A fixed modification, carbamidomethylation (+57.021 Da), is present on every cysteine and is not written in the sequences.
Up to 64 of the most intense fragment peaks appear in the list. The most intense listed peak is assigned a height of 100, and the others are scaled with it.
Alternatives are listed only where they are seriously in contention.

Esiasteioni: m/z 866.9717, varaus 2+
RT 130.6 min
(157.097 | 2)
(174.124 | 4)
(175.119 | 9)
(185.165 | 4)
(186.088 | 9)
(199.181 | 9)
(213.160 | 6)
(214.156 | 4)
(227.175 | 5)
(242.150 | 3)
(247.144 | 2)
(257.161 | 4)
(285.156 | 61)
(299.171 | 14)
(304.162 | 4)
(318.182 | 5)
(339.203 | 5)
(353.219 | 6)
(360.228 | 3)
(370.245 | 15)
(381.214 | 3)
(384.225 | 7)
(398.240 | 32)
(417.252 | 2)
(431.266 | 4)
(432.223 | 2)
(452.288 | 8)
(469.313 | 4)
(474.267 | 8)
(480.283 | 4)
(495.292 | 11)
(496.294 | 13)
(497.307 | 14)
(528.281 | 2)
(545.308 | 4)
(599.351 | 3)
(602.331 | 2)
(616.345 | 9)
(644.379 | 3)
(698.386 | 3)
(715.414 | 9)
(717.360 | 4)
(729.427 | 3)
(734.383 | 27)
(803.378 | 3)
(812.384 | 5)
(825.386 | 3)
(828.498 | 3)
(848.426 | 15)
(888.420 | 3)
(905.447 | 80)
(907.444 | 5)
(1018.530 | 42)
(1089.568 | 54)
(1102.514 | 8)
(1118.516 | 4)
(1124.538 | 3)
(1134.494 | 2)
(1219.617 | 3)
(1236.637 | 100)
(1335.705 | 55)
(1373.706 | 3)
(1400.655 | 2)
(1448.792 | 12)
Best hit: VGQIVFAIGNPYGLER
Conf.: 0.99
PTMs: none
Chemical formula: C80H125N21O22
Calculated monoisotopic mass: 1731.9308 Da
Matched intensity: 82%
Bonds covered: 12 of 15
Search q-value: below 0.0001
Taxon: Aquifex aeolicus
Neutral mass: 1731.929 Da
Residues the ladder does not order: V1-G2, P11-Y12, G13-L14
Ion assignments: 175.12 -> y1, 304.16 -> y2, 474.27 -> y4, 734.38 -> y6, 848.43 -> y7, 905.45 -> y8, 1018.53 -> y9, 1089.57 -> y10, 1236.64 -> y11, 1335.71 -> y12, 1448.79 -> y13, 157.10 -> b2, 285.16 -> b3, 398.24 -> b4, 497.31 -> b5, 644.38 -> b6, 715.41 -> b7, 828.50 -> b8, 717.36 -> y6-NH3, 888.42 -> y8-NH3, 1219.62 -> y11-NH3, 381.21 -> b4-NH3, 480.28 -> b5-NH3, 698.39 -> b7-NH3, 257.16 -> a3, 370.25 -> a4, 469.31 -> a5, 185.17 -> internal-IV-CO, 186.09 -> internal-GQ, 213.16 -> internal-IV, 214.16 -> internal-QI-CO, 242.15 -> internal-QI, 247.14 -> internal-VF, 299.17 -> internal-GQI, 318.18 -> internal-VFA, 360.23 -> internal-IVF, 431.27 -> internal-IVFA

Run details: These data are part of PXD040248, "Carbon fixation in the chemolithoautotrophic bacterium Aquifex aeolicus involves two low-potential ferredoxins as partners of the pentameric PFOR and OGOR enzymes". Source organism: Aquifex aeolicus. Conditions of this sample: strain: VF5; material: cells; medium: SME mineral medium with H2/CO2 and thiosulfate; time: late exponential phase; extract: soluble fraction. Protein cleavage by trypsin. Instrument: Q Exactive (fragmentation by HCD).